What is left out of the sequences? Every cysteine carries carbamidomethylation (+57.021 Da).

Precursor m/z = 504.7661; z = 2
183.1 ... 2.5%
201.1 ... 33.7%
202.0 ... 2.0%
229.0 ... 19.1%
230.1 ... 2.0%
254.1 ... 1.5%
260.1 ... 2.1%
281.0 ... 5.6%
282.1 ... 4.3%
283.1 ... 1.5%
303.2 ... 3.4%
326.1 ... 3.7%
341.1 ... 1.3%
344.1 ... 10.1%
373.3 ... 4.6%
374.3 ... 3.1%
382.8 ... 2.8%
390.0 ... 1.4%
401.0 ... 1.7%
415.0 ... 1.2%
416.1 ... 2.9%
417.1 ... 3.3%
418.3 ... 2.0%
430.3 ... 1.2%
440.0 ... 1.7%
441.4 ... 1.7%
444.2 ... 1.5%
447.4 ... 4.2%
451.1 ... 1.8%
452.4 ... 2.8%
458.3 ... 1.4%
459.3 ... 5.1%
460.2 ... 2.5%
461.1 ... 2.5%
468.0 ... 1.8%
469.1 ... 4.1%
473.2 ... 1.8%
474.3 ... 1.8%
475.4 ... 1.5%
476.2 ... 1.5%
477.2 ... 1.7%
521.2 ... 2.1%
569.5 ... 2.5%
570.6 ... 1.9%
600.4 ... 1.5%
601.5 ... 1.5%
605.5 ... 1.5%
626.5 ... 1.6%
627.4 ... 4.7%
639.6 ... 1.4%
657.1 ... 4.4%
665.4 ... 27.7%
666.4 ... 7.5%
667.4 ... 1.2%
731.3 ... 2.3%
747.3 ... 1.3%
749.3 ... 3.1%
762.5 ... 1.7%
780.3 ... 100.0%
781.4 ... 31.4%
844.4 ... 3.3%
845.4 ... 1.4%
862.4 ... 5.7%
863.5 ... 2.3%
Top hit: DLDYELLK - secure
Chemical formula: C46H73N9O16; Error: +0.1 ppm; Explained intensity: 71%; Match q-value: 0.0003; From protein: Heat shock protein (TCDM_05266, V5DFF3); Precursor neutral mass: 1007.518 Da; Order not shown by the fragments: Y4-E5
Peaks accounted for:
183.1 ... 2.5% unknown
201.1 ... 33.7% a(2)
202.0 ... 2.0% unknown
229.0 ... 19.1% b(2)
230.1 ... 2.0% unknown
254.1 ... 1.5% unknown
260.1 ... 2.1% y(2)
281.0 ... 5.6% unknown
282.1 ... 4.3% unknown
283.1 ... 1.5% unknown
303.2 ... 3.4% unknown
326.1 ... 3.7% b(3)-18
341.1 ... 1.3% unknown
344.1 ... 10.1% b(3)
373.3 ... 4.6% y(3)
374.3 ... 3.1% unknown
382.8 ... 2.8% unknown
390.0 ... 1.4% unknown
401.0 ... 1.7% unknown
415.0 ... 1.2% unknown
416.1 ... 2.9% unknown
417.1 ... 3.3% unknown
418.3 ... 2.0% unknown
430.3 ... 1.2% unknown
440.0 ... 1.7% unknown
441.4 ... 1.7% unknown
444.2 ... 1.5% unknown
447.4 ... 4.2% y(7)^2
451.1 ... 1.8% unknown
452.4 ... 2.8% unknown
458.3 ... 1.4% unknown
459.3 ... 5.1% unknown
460.2 ... 2.5% unknown
461.1 ... 2.5% unknown
468.0 ... 1.8% unknown
469.1 ... 4.1% unknown
473.2 ... 1.8% unknown
474.3 ... 1.8% unknown
475.4 ... 1.5% unknown
476.2 ... 1.5% unknown
477.2 ... 1.7% unknown
521.2 ... 2.1% unknown
569.5 ... 2.5% unknown
570.6 ... 1.9% unknown
600.4 ... 1.5% unknown
601.5 ... 1.5% unknown
605.5 ... 1.5% unknown
626.5 ... 1.6% unknown
627.4 ... 4.7% unknown
639.6 ... 1.4% unknown
657.1 ... 4.4% unknown
665.4 ... 27.7% y(5)
666.4 ... 7.5% y(5) M+1
667.4 ... 1.2% unknown
731.3 ... 2.3% b(6)-18
747.3 ... 1.3% unknown
749.3 ... 3.1% b(6)
762.5 ... 1.7% unknown
780.3 ... 100.0% y(6)
781.4 ... 31.4% y(6) M+1
844.4 ... 3.3% b(7)-18
845.4 ... 1.4% b(7)-18 M+1
862.4 ... 5.7% b(7)
863.5 ... 2.3% b(7) M+1

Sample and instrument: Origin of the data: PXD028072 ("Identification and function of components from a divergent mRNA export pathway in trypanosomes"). Taxonomy: Trypanosoma cruzi Dm28c. Peptides were generated by digestion with trypsin. Mass spectrometer used: LTQ Orbitrap XL ETD. Fragment m/z values are accurate only to about 0.5.